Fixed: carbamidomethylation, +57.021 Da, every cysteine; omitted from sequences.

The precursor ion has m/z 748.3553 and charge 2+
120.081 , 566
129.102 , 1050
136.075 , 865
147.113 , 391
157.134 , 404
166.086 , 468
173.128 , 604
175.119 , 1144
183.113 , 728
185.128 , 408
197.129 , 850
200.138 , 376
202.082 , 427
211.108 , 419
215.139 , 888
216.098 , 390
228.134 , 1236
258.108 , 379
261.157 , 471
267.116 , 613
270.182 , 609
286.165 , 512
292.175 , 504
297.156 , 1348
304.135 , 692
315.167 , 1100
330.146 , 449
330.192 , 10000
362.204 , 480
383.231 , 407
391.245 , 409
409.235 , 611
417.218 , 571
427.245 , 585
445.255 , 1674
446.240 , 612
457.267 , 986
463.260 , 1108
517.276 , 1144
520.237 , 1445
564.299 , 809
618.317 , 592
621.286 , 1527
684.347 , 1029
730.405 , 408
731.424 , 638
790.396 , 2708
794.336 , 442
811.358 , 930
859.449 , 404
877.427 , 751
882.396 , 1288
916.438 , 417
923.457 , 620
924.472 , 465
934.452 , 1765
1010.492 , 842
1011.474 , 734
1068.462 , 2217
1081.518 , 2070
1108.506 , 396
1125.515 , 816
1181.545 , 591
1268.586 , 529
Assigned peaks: {"immonium F": 120.081, "y1": 175.119, "a2": 215.139, "y4": 517.276, "y5": 618.317, "y8": 923.457, "y9": 1010.492, "y10": 1125.515}
Shortlist: {"ELQDSGTFTNLDR": 0.90}
PTMs: none
Formula: C62H98N18O25
Error: +0.7 ppm
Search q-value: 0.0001
Organism: Mycobacterium tuberculosis
Observed mass: 1494.696 Da
Order not fixed by the main ion series: E1-Q3, G6-F8, N10-D12

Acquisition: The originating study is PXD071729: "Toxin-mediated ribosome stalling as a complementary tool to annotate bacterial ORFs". The biological material was derived from Mycobacterium tuberculosis H37Rv. Cleaved with trypsin. Acquired on Orbitrap Eclipse.